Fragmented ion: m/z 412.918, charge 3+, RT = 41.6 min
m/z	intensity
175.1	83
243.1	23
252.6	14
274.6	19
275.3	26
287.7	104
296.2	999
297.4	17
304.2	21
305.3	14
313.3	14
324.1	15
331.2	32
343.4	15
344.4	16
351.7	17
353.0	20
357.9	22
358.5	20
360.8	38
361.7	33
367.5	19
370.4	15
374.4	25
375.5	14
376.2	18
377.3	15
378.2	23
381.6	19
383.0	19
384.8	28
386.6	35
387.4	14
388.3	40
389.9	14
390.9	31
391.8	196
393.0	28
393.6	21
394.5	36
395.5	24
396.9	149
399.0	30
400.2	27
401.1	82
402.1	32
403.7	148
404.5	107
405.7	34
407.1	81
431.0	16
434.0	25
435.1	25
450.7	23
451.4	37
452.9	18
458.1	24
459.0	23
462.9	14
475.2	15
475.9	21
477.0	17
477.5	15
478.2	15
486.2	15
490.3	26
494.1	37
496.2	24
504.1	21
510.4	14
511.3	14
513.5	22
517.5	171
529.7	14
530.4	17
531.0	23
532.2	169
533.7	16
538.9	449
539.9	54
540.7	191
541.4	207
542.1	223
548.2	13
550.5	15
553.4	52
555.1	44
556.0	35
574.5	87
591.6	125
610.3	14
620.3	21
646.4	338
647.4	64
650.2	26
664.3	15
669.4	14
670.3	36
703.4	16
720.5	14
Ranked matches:
  [TMTpro]-VIEPYRR (near certain)
Monoisotopic mass: 1235.7311 Da
Matched intensity: 36%
Bonds covered: 3 of 6
Precursor neutral mass: 1235.732 Da
Order not shown by the fragments: V1-I2, P4-R6
Fragment matches: 175.1 is y1 +R | 591.6 is y4 +PYR | 296.2 is y4++ | 517.5 is b2 +[TMTpro]-VI | 646.4 is b3 +E | 532.2 is b6++ +PYR | 574.5 is y4-NH3 | 407.1 is p-H2O+++ | 647.4 is b3 iso1

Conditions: Derived from Mus musculus. Sample details: material: retina; mixed conditions: nine mouse strains at 4, 12 and 18 months, both sexes, plus pooled carrier channel. Proteins were cut into peptides with trypsin. Acquired on Orbitrap Eclipse with CID. Fragment tolerance: 0.5 m/z.